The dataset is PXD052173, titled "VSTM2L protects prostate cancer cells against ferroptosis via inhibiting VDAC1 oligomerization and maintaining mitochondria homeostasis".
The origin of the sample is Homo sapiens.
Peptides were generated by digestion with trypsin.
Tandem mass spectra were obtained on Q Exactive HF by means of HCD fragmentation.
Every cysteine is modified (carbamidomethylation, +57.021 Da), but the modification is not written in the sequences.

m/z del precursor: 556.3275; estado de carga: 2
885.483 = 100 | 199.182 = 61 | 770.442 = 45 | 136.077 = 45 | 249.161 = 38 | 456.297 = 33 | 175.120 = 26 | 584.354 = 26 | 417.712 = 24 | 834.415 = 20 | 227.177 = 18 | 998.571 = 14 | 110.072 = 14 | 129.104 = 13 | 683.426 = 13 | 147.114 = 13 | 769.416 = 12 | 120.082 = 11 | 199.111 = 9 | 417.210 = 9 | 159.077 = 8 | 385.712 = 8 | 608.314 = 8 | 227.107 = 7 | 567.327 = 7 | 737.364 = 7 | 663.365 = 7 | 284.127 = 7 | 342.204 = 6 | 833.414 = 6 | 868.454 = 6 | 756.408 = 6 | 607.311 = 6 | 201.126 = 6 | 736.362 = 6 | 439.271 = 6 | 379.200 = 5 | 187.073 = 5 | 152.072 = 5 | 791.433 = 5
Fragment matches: {"y1": 175.120, "a2": 199.182, "b2": 227.177, "b3": 342.204, "y4-NH3": 439.271, "y4": 456.297, "y5-NH3": 567.327, "y5": 584.354, "y6": 683.426, "y8-NH3": 868.454, "y8": 885.483, "y9": 998.571}
Proposed peptides:
1. LLDSVQPIAR [99%]
Theoretical neutral mass: 1110.6397 Da; Precursor mass error: +0.7 ppm; Intensity explained: 47%; Backbone bonds with an ion: 7 of 9; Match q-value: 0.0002; Protein: Androgen receptor (AR, P10275); Neutral mass: 1110.640 Da